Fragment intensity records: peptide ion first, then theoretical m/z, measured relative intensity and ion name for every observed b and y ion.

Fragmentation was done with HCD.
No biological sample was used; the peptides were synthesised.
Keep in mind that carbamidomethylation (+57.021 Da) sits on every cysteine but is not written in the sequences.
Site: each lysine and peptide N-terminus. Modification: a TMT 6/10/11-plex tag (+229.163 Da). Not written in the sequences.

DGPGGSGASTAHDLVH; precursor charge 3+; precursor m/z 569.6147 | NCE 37
156.077 100 y1
255.145 7 y2
310.661 12 y5(2+)
345.197 8 b1
346.180 5 y6(2+)
368.229 4 y3
396.704 6 y7(2+)
402.219 23 b2
440.220 9 y8(2+)
483.256 10 y4
499.271 1 b3
504.249 1 y10(2+)
556.293 13 b4
612.794 6 b12(2+)
613.314 26 b5
620.315 13 y5
670.307 45 b13(2+)
691.352 7 y6
700.346 11 b6
726.849 10 b14(2+)
757.368 36 b7
776.384 1 b15(2+)
792.400 4 y7
828.405 13 b8
879.432 8 y8
915.437 5 b9
1007.490 2 y10
1016.485 3 b10
1087.522 6 b11

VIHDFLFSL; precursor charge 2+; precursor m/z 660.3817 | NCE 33
132.102 1 y1
219.134 6 y2
329.239 2 b1
347.708 58 b4(2+)
366.202 2 y3
421.242 100 b5(2+)
442.323 4 b2
477.784 47 b6(2+)
551.318 6 b7(2+)
579.382 3 b3
594.834 4 b8(2+)
694.409 9 b4
841.477 8 b5
954.561 7 b6
1101.629 1 b7

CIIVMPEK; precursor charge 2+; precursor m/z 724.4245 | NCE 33
376.276 33 y1
390.201 44 b1
503.285 44 b2
505.318 2 y2
602.371 100 y3
616.369 57 b3
715.437 79 b4
733.412 52 y4
832.480 36 y5
846.478 51 b5
945.564 31 y6
1058.648 13 y7
1072.573 7 b7

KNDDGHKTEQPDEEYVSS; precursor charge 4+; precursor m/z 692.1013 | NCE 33
106.050 5 y1
193.082 23 y2
292.150 2 y3
408.753 6 b3(2+)
466.266 11 b4(2+)
494.959 2 b7(3+)
528.642 1 b8(3+)
563.306 1 b6(2+)
571.656 9 b9(3+)
614.342 30 b10(3+)
685.035 23 b12(3+)
728.050 22 b13(3+)
741.935 2 b7(2+)
771.064 100 b14(3+)
825.418 47 b15(3+)
856.980 4 b9(2+)
858.441 5 b16(3+)
921.010 6 b10(2+)
931.525 1 b4
1156.092 3 b14(2+)
1237.624 1 b15(2+)

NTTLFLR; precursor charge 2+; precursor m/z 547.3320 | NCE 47
175.119 100 y1
288.203 10 y2
344.213 25 b1
435.271 8 y3
445.261 30 b2
546.308 76 b3
548.355 7 y4
649.403 4 y5
659.393 37 b4
750.451 3 y6
806.461 7 b5